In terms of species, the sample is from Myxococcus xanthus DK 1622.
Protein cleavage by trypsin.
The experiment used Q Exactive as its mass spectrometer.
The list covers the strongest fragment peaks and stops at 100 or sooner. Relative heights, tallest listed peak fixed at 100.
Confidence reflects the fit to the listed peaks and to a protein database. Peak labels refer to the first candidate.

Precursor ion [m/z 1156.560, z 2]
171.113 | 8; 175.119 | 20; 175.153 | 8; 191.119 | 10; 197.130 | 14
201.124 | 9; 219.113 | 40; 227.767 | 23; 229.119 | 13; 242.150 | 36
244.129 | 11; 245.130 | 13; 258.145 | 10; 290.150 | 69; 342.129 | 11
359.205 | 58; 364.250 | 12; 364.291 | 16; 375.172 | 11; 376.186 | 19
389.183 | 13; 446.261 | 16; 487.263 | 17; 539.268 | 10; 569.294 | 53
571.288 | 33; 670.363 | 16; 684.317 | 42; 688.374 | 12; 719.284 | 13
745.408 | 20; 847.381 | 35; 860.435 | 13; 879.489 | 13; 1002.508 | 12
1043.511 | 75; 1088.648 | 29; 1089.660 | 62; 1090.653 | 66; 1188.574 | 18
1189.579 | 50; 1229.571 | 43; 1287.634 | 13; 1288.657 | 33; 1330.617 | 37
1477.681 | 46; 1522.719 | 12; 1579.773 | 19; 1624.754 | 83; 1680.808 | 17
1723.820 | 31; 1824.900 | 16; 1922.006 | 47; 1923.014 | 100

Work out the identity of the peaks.
569.29 [y5]; 684.32 [y6 +D]; 847.38 [y7 +Y]; 1043.51 [y9 +PV]; 1229.57 [y11 +GE]; 1330.62 [y12 +T]; 1477.68 [y13 +F]; 1624.75 [y14 +F]; 1723.82 [y15 +V]; 1824.90 [y16 +T]; 244.13 [b3 +VGS]; 375.17 [b4 +M]; 688.37 [b7 +LTV]; 201.12 [y2-NH3]; 571.29 [b6-H2O]; 670.36 [b7-H2O]; 389.18 [int. GSML]

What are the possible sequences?
VGSMLTVFFTGEPVYDYTSAK
Conf.: 0.99

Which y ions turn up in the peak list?
y5, y6, y7, y9, y11, y12, y13, y14, y15 and y16.